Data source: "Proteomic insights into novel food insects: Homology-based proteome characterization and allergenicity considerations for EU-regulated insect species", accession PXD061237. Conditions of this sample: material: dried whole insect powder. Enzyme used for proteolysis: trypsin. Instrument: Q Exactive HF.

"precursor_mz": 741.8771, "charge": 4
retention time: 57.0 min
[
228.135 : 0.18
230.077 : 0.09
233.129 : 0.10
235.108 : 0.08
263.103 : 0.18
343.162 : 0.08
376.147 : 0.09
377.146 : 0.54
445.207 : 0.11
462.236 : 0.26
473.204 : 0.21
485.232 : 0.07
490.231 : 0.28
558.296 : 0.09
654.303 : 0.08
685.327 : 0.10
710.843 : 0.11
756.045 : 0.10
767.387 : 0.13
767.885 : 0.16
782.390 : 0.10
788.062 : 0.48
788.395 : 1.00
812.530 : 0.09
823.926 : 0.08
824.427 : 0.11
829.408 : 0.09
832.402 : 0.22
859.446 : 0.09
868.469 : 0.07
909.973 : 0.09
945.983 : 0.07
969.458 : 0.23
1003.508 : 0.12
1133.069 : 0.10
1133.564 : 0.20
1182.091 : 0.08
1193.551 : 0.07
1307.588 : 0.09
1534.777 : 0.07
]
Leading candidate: FDNIIPPYDATAILLNSHHFFTFDR
Conf.: 0.99
Not ruled out: none in contention
Theoretical neutral mass: 2963.4606 Da
Precursor mass error: +6.3 ppm
Explained intensity: 82%
Cleavages seen: 15 of 24
Precursor neutral mass: 2963.479 Da
Peak identities: 228.135 internal-NI, 230.077 internal-DN, 235.108 a2, 263.103 b2, 343.162 internal-DNI, 377.146 b3, 462.236 a4, 473.204 b4-17, 485.232 y7^2, 490.231 b4, 654.303 y10^2, 685.327 y5, 710.843 y11^2, 767.387 y12^2, 767.885 y12^2 iso1, 788.062 y20^3, 788.395 y20^3 iso1, 823.926 y13^2, 824.427 y13^2 iso1, 832.402 y6, 859.446 y14^2, 909.973 y15^2, 969.458 y7, 1133.069 y19^2, 1133.564 y19^2 iso1, 1193.551 y9, 1307.588 y10